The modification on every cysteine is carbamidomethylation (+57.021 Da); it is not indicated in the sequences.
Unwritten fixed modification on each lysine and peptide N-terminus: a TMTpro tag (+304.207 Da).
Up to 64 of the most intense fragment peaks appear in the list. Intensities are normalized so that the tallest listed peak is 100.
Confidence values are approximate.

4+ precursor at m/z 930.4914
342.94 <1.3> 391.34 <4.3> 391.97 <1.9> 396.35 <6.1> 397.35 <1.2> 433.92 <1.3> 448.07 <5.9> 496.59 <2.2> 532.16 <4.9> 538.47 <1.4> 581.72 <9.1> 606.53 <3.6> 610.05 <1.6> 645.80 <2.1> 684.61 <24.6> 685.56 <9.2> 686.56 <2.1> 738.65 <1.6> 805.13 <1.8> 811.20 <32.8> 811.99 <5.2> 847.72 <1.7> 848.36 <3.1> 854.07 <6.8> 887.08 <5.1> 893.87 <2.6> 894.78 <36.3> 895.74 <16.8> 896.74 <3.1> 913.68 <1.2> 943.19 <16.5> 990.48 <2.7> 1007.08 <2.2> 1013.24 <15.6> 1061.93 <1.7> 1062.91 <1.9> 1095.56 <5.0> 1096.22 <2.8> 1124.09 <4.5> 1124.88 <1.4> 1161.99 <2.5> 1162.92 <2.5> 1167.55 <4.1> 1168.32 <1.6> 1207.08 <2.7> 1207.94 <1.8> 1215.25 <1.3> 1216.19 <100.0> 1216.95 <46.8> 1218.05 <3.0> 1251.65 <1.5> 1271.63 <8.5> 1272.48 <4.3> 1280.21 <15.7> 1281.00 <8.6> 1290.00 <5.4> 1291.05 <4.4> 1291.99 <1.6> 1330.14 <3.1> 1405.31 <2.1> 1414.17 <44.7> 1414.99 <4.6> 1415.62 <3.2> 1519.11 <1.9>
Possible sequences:
1. GPPQPLPAVQPSGPINMEETRPEGSYFSK, probable
PTMs: only the fixed ones
Chemical formula: C154[13C]14H262N38[15N]4O50S
Backbone bonds with an ion: 6 of 28
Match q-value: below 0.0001
Stretches of unproven order: G1-Q4, P5-L6, P7-V9, S12-I15, N16-K29
Fragment annotation:
581.72: b(9)++
684.61: b(4)
811.20: y(19)+++
894.78: b(6)
895.74: b(6) isotope
990.48: y(14)++
1161.99: b(9)
1167.55: y(18)++
1290.00: b(10)
1291.05: b(10) isotope

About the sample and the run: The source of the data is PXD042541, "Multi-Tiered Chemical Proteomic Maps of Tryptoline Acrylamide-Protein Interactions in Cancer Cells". Source organism: Homo sapiens. Sample details: strain: Ramos; material: cells. For digestion, trypsin was used. Precursor fragmentation: CID. Fragments were measured at unit resolution, so match them within 0.5 m/z.